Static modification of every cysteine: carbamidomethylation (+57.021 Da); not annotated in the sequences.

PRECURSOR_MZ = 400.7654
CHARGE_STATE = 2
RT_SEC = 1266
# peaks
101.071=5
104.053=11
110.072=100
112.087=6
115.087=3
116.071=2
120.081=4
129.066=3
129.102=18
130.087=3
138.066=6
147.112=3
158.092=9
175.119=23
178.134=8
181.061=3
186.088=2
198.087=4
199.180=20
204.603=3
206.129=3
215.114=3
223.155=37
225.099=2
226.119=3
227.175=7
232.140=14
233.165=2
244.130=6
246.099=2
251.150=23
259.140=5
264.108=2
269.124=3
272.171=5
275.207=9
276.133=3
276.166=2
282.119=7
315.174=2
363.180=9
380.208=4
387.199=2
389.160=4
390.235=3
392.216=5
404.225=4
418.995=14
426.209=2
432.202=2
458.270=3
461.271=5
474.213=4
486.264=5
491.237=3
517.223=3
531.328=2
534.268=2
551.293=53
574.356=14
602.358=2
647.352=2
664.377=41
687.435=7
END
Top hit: ILLADKK (highly likely)
Monoisotopic mass: 799.5167 Da
Bond coverage: 6 of 6
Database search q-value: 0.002
Specificity: one end was not made by the enzyme
Interpreted peaks: 147.112 [y1+ +K], 275.207 [y2+ +K], 390.235 [y3+ +D], 461.271 [y4+ +A], 574.356 [y5+ +L], 687.435 [y6+ +L], 227.175 [b2+ +IL], 129.102 [y1-H2O+], 130.087 [y1-NH3+], 199.180 [a2+]

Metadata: The digestion used trypsin. Acquisition: HCD on Q Exactive HF.